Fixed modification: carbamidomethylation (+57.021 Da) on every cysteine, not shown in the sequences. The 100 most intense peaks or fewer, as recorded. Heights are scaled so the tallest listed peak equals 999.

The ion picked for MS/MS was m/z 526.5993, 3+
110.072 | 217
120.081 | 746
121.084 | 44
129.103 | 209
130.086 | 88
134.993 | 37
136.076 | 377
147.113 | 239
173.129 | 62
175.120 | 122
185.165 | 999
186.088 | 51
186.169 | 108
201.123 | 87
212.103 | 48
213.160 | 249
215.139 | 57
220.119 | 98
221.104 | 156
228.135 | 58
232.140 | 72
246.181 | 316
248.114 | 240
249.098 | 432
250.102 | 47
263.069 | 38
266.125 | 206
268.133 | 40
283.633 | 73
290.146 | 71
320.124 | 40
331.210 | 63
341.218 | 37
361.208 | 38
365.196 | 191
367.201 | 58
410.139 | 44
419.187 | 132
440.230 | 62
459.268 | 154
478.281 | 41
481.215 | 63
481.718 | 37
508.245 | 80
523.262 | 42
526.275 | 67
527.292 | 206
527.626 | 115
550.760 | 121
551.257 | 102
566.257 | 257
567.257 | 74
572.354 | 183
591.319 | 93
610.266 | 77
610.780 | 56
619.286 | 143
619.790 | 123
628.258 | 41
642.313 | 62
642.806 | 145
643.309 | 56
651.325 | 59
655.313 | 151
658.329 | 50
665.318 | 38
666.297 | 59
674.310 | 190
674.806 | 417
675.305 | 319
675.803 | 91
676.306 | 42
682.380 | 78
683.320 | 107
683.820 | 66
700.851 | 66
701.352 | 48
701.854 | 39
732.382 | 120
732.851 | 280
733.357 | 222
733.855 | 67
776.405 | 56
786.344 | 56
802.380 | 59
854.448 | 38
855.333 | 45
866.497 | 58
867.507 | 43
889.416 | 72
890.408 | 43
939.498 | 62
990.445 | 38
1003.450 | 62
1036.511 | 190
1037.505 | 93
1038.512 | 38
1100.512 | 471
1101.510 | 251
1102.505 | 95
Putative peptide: LVQHPNSFFM(+15.99)DVK
Assignment confidence: 0.99
Elemental formula: C72H108N18O20S
Theoretical neutral mass: 1576.7708 Da
Cleavages seen: 12 of 12
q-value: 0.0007
Observed mass: 1576.776 Da
Labelled peaks:
- Imm-H, 110.072
- Imm-F, 120.081
- Imm-F 13C, 121.084
- y1-H2O, 129.103
- y1-NH3, 130.086
- y1, 147.113
- a2, 185.165
- a2 13C, 186.169
- internal-PN, 212.103
- b2, 213.160
- internal-VQ, 228.135
- y2, 246.181
- internal-M(+15.99)D, 263.069
- internal-QH, 266.125
- b3, 341.218
- y3, 361.208
- internal-VQH, 365.196
- internal-FM(+15.99)D, 410.139
- b4, 478.281
- y4, 508.245
- y9 2+, 550.760
- y9 2+ 13C, 551.257
- y10-NH3 2+, 610.780
- y10 2+, 619.286
- y10 2+ 13C, 619.790
- y5, 655.313
- y11-H2O 2+, 674.310
- y11-NH3 2+, 674.806
- y11-NH3 2+ 13C, 675.305
- y11-NH3 2+ 13C2, 675.803
- y11-NH3 2+ 13C3, 676.306
- y11 2+, 683.320
- y11 2+ 13C, 683.820
- y12-CH4SO 2+, 700.851
- y12-CH4SO 2+ 13C, 701.352
- y12-CH4SO 2+ 13C2, 701.854
- y12 2+, 732.851
- y12 2+ 13C, 733.357
- y12 2+ 13C2, 733.855
- b7, 776.405
- y6, 802.380
- y7, 889.416
- y8, 1003.450
- y9-CH4SO, 1036.511
- y9, 1100.512
- y9 13C, 1101.510
- y9 13C2, 1102.505

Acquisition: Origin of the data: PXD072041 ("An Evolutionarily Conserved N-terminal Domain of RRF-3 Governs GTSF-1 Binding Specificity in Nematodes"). Organisms in this study: Caenorhabditis briggsae and Pristionchus pacificus. Sample details: material: whole animals (gravid adults); genotype: wild type; treatment: IgG control (rabbit IgG); time: adult; extract: immunoprecipitation. The digesting enzyme was trypsin. Instrument used: Q Exactive Plus. Fragmentation used: HCD.